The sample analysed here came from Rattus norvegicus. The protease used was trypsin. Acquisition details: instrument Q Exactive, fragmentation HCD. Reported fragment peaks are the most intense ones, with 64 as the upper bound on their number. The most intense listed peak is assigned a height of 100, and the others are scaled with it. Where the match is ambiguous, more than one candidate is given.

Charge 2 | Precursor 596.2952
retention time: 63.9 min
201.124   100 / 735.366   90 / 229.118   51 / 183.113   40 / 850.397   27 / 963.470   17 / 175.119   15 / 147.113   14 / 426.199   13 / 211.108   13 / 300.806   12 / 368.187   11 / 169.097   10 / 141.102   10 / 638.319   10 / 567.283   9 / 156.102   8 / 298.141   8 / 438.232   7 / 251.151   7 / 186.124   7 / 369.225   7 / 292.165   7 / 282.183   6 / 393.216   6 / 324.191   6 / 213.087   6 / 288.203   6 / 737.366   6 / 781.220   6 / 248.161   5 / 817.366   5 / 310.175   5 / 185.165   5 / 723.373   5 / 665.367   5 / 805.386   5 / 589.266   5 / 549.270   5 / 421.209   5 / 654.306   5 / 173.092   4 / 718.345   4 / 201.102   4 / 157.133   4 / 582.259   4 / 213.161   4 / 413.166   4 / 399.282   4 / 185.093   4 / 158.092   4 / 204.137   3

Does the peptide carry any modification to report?
Nope.

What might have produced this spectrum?
EVLDPAEQYK
Confidence: highly likely

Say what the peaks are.
141.102  internal PA-CO
147.113  y1+
169.097  internal PA
185.093  internal DP-CO
185.165  internal VL-CO
201.124  a2+
211.108  b2-H2O+
213.087  internal DP
213.161  internal VL
229.118  b2+
292.165  y2-H2O+
298.141  internal PAE
310.175  y2+
324.191  b3-H2O+
368.187  y6++
413.166  internal DPAE
421.209  y3-NH3+
426.199  internal PAEQ
438.232  y3+
549.270  y4-H2O+
567.283  y4+
638.319  y5+
718.345  y6-NH3+
735.366  y6+
850.397  y7+
963.470  y8+

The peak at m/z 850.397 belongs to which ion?
m/z 850.397 corresponds to y7+, i.e. the last 7 residues (DPAEQYK), charge 1+.

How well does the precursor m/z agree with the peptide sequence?
Calculation gives m/z 596.2982, hence an error of -5.1 ppm.

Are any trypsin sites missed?
Zero missed sites.